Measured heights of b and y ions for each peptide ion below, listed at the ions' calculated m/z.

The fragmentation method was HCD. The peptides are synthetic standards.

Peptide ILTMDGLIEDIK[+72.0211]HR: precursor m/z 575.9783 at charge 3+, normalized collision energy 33
[175.119,33%] y1
[227.175,28%] b2
[312.178,20%] y2
[313.193,2%] y4++
[328.223,5%] b3
[370.706,3%] y5++
[435.227,5%] y6++
[491.769,10%] y7++
[512.294,26%] y3
[548.311,4%] y8++
[576.822,17%] y9++
[625.378,32%] y4
[631.312,4%] b6
[634.336,17%] y10++
[699.856,15%] y11++
[740.405,41%] y5
[750.380,30%] y12++
[806.922,4%] y13++
[869.448,100%] y6
[982.532,80%] y7
[1095.616,6%] y8
[1152.637,24%] y9
[1267.664,34%] y10
[1398.705,2%] y11

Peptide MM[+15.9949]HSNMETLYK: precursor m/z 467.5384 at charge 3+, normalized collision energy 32
[147.113,100%] y1
[252.091,2%] b4++
[262.658,1%] y4++
[279.083,1%] b2
[309.112,6%] b5++
[310.176,24%] y2
[327.179,1%] y5++
[374.632,1%] b6++
[392.699,1%] y6++
[416.142,4%] b3
[423.260,7%] y3
[489.678,1%] b8++
[503.174,2%] b4
[524.308,20%] y4
[546.220,1%] b9++
[561.766,2%] y9++
[617.217,11%] b5
[635.284,3%] y10++
[653.350,13%] y5
[748.258,4%] b6
[784.391,3%] y6
[877.300,1%] b7
[978.348,2%] b8
[985.466,2%] y8

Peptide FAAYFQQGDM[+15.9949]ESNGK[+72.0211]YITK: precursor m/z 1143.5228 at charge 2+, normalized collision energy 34
[147.113,23%] y1
[219.113,87%] b2
[248.160,66%] y2
[290.150,100%] b3
[361.245,22%] y3
[453.213,20%] b4
[524.308,44%] y4
[781.445,19%] y6
[895.488,12%] y7
[982.520,15%] y8
[1111.563,11%] y9
[1430.647,11%] y12

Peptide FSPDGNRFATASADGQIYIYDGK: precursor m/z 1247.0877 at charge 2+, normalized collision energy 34
[147.113,8%] y1
[204.134,76%] y2
[319.161,55%] y3
[482.225,100%] y4
[595.309,26%] y5
[758.372,36%] y6
[811.863,13%] b16++
[868.405,24%] b17++
[992.458,12%] b9
[1056.536,19%] y9
[1093.506,19%] b10
[1164.543,22%] b11
[1437.639,52%] b14
[1494.661,14%] b15
[1898.867,11%] b18

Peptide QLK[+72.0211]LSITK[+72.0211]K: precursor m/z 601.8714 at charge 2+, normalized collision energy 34
[147.113,33%] y1
[242.150,17%] b2
[347.229,56%] y2
[442.266,21%] b3
[448.277,55%] y3
[481.300,6%] y7++
[561.361,22%] y4
[648.393,100%] y5
[761.477,80%] y6
[961.593,59%] y7
[1074.677,9%] y8

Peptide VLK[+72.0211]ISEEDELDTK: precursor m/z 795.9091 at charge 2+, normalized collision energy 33
[147.113,48%] y1
[213.160,14%] b2
[248.160,23%] y2
[363.187,14%] y3
[413.276,100%] b3
[476.271,15%] y4
[605.314,15%] y5
[614.819,18%] b10++
[720.341,10%] y6
[849.384,17%] y7
[978.426,11%] y8
[1065.458,99%] y9
[1178.542,79%] y10
[1228.631,34%] b10
[1378.658,23%] y11